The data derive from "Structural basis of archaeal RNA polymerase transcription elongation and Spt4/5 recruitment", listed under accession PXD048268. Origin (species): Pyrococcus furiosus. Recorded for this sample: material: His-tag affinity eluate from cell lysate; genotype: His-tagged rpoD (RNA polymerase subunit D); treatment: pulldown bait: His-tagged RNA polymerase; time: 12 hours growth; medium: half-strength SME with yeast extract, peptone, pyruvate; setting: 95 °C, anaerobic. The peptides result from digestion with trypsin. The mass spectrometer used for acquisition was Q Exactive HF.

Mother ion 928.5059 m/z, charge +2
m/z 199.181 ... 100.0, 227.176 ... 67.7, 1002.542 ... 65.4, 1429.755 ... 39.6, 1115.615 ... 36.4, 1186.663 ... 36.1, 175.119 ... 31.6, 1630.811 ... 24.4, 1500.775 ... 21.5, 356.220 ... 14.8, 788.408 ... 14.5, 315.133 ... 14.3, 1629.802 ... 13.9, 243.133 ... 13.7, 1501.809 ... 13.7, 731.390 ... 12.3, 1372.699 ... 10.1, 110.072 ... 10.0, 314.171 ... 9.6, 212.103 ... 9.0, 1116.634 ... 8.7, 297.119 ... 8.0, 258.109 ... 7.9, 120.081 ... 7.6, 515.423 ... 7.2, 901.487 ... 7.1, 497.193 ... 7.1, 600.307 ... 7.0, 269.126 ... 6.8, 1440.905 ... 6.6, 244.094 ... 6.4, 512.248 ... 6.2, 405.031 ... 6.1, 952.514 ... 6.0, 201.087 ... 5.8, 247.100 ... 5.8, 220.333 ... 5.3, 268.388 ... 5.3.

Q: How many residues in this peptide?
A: Its length is 17 residues.

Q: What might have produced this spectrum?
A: IIEAGGEAITIEELIER (0.99)

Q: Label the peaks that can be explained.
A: 175.119 y1, 199.181 a2, 201.087 internal EA, 227.176 b2, 243.133 internal IE, 258.109 internal EAG, 314.171 internal IEA, 356.220 b3, 788.408 y6, 901.487 y7, 1002.542 y8, 1115.615 y9, 1186.663 y10, 1429.755 y13, 1500.775 y14, 1629.802 y15, 1630.811 y15 M+1

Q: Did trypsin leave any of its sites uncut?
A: The peptide contains none.

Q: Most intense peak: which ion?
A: m/z 199.181 is a2: the first 2 residues (II), charge 1+, minus CO.

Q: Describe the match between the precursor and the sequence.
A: The calculated m/z is 928.5042, so the error is +1.8 ppm.

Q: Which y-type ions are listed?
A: y1, y6, y7, y8, y9, y10, y13, y14 and y15.